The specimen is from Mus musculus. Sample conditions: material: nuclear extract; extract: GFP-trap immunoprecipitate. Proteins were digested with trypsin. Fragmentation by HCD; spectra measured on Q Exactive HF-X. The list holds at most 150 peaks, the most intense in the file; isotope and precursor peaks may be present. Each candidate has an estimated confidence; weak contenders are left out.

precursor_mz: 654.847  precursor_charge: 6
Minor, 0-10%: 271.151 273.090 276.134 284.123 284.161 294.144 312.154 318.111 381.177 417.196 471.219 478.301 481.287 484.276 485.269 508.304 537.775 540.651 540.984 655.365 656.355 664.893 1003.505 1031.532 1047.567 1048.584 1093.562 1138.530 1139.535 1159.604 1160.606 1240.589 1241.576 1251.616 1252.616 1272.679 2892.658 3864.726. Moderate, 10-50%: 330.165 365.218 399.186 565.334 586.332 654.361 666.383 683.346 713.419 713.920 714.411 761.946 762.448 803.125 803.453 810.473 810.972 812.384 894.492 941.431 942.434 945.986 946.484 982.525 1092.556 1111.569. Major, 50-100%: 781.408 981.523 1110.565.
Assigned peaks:
664.893 y12²⁺
713.419 y13²⁺
761.946 y14²⁺
508.304 y14³⁺
810.473 y15²⁺
540.651 y15³⁺
271.151 b2
481.287 b4
683.346 b6
812.384 b7
941.431 b8
471.219 b8²⁺
1240.589 b11
284.123 PEG internal
318.111 DAM internal
540.984 y15³⁺ iso1
713.920 y13²⁺ iso1
762.448 y14²⁺ iso1
810.972 y15²⁺ iso1
942.434 b8 iso1
Best match: NRPLSDEELDAMFPEGYKVLPPPAGYVPIRTPARK, 0.90
Modified residues: none | Chemical formula: C178H279N47O51S | Share of listed intensity explained: 31% | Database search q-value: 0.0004 | Order not fixed by the main ion series: N1-R2, P3-L4, S5-D6, L9-A11, M12-L20, A24-K35
Apparently also in the isolation window: SLESLDTSLFAK (2+), giving b3 330.165, y3 365.218, b4 417.196, y4 478.301, y5 565.334, y6 666.383, y7 781.408, y8 894.492, y9 981.523, y10 1110.565